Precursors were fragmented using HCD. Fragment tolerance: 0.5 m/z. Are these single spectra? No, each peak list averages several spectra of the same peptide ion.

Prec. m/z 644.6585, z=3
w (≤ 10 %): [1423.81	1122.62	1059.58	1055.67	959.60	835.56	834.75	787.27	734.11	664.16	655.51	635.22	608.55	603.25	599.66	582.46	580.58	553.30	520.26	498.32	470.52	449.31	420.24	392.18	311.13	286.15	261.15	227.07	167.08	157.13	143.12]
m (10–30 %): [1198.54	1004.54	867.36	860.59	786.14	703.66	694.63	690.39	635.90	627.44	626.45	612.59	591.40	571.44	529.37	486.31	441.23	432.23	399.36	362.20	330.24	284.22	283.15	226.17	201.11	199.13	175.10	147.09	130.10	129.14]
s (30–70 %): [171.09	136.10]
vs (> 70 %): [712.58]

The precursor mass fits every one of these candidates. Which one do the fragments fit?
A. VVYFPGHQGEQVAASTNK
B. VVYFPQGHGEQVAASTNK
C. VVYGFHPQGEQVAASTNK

Option B.

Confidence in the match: 99%
Labelled peaks:
m/z 129.14: y(1)-H2O
m/z 136.10: imm(Y)
m/z 147.09: y(1)
m/z 171.09: a(2)
m/z 199.13: b(2)
m/z 261.15: y(2)
m/z 362.20: y(3) or b(3)
m/z 432.23: y(4)-NH3
m/z 449.31: y(4)
m/z 520.26: y(5)
m/z 571.44: y(11)^2+
m/z 591.40: y(6)
m/z 599.66: y(12)^2+
m/z 664.16: y(13)^2+
m/z 690.39: y(7)
m/z 712.58: y(14)^2+
m/z 786.14: y(15)^2+ or b(15)^2+
m/z 867.36: y(16)^2+
m/z 1004.54: y(10)
m/z 1198.54: y(12)
m/z 1423.81: y(14)